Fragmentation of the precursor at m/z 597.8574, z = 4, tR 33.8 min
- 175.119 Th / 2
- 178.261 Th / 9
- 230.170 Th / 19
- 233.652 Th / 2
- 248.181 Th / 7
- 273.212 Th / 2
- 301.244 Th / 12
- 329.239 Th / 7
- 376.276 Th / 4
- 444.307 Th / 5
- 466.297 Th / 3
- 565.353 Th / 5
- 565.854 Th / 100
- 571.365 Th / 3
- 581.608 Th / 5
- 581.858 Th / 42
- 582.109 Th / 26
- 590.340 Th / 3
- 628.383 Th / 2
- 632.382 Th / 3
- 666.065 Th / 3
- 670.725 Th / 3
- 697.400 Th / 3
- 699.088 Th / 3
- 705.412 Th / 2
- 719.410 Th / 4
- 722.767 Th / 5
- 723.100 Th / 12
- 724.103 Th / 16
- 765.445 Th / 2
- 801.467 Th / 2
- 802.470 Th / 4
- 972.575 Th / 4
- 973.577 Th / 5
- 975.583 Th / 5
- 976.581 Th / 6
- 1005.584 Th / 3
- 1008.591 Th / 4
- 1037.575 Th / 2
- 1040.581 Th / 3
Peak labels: 581.858 is parent-CH4SO++++ | 582.109 is parent-CH4SO++++ M+1 | 230.170 is tag ion | 301.244 is a(1) | 329.239 is b(1) | 376.276 is y(1) | 719.410 is b(9)++ | 571.365 is b(3) | 628.383 is b(4) | 765.445 is b(5)
Peptide candidates:
1. [TMT6plex]-VLEGHAEK[TMT6plex]DAM[Oxidation]K[TMT6plex]K[TMT6plex] [0.90]
Modified residues: a TMT 6/10/11-plex tag on the N-terminus, a TMT 6/10/11-plex tag on K8, oxidation on M11, a TMT 6/10/11-plex tag on K12 and a TMT 6/10/11-plex tag on K13
Chemical formula: C94[13C]16H186N22[15N]4O29S
Monoisotopic mass: 2387.4018 Da
Precursor error: -0.5 ppm
Explained intensity: 34%
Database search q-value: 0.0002
Protein: Lupus La protein homolog (Ssb, G3GU92)
Protein positions: 304-316
Species: Cricetulus griseus
Residues the ladder does not order: L2-E3, A6-D9, A10-K12

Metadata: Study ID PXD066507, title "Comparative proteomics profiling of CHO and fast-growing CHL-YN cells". Sample organism: Cricetulus griseus. Conditions of this sample: tmt channels: CHO-K1-IgG cells, CHL-YN-IgG cells, lung tissue (triplicates); fraction: 12. The digest was prepared with trypsin. Spectra were recorded on Orbitrap Fusion Lumos using HCD fragmentation.